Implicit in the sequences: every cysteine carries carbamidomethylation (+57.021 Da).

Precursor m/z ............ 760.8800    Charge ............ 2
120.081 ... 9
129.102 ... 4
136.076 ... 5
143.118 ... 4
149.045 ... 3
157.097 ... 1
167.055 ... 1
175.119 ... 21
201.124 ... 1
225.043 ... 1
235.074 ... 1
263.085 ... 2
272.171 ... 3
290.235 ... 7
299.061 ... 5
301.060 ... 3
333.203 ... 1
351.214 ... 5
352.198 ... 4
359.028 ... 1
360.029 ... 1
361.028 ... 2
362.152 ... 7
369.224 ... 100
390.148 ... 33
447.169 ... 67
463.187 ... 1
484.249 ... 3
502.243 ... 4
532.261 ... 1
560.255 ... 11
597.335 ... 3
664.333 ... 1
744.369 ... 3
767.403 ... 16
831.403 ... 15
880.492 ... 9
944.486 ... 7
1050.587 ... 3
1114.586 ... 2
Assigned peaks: 175.119 is y1; 272.171 is y2; 369.224 is y3; 484.249 is y4; 597.335 is y5; 744.369 is y6; 831.403 is y7; 944.486 is y8; 1114.586 is y10; 351.214 is y3-H2O; 352.198 is y3-NH3; 767.403 is y7-CH4SO; 880.492 is y8-CH4SO; 1050.587 is y10-CH4SO; 129.102 is int. VG-CO; 157.097 is int. VG; 201.124 is int. IS; 235.074 is int. SM[Oxidation]; 463.187 is int. SM[Oxidation]ID; 120.081 is imm F
Possible identities:
1) CFVGLISM[Oxidation]IDPPR [80%]
2) CFVGLLSM[Oxidation]IDPPR [5%]
The sequence fits with Ile and with Leu.
Measured neutral mass: 1519.745 Da

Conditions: The sample was taken from Homo sapiens. Sample conditions: material: primary fibroblasts; treatment: interleukin 1-beta; extract: cytoplasmic fraction; method: Q Exactive, data-dependent, label-free. How were the ions fragmented? By HCD.